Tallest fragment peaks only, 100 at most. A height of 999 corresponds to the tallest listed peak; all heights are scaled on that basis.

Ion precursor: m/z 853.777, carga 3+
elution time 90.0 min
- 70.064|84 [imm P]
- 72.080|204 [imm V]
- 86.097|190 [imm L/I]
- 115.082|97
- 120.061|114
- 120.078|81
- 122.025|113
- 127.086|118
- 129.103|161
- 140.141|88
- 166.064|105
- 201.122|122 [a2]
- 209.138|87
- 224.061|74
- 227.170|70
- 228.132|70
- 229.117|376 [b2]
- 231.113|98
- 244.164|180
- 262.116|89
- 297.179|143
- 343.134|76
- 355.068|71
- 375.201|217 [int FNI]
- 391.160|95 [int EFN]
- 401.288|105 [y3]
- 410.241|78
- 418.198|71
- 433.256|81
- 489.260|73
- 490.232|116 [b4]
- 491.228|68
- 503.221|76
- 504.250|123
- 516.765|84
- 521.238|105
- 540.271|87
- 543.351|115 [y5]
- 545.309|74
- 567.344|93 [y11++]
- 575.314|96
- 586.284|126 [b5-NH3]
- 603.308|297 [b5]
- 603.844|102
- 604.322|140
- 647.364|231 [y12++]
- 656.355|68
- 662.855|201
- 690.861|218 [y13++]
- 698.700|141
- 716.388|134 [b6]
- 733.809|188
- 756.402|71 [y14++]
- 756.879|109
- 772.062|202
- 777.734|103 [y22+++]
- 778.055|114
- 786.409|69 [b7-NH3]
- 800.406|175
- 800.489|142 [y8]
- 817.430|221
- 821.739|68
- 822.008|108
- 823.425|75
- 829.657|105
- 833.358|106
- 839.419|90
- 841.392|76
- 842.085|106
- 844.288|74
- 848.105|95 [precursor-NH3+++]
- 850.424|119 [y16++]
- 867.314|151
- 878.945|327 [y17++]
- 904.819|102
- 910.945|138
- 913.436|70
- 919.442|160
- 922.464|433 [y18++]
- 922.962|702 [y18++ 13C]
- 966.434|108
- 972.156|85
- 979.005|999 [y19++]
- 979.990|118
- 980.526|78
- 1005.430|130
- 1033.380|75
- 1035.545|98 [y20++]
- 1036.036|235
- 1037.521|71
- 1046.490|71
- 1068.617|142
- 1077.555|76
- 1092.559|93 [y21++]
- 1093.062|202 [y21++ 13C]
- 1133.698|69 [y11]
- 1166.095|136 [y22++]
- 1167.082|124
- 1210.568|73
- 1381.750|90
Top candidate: VEFNIISGTSMSC[+57.0215]PHVSGIAALLR (confidence 0.99)
Molecular formula: C111H183N31O34S2
Calculated monoisotopic mass: 2558.2985 Da
Explained intensity: 46%
Bond coverage: 14 of 23
Neutral mass: 2558.309 Da

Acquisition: Sample from Morus alba. Sample details: material: suspension culture cells; extract: total protein, phenol extraction, tryptic digest. The protease here was trypsin. Instrument: 6550 iFunnel Q-TOF LC/MS, CID.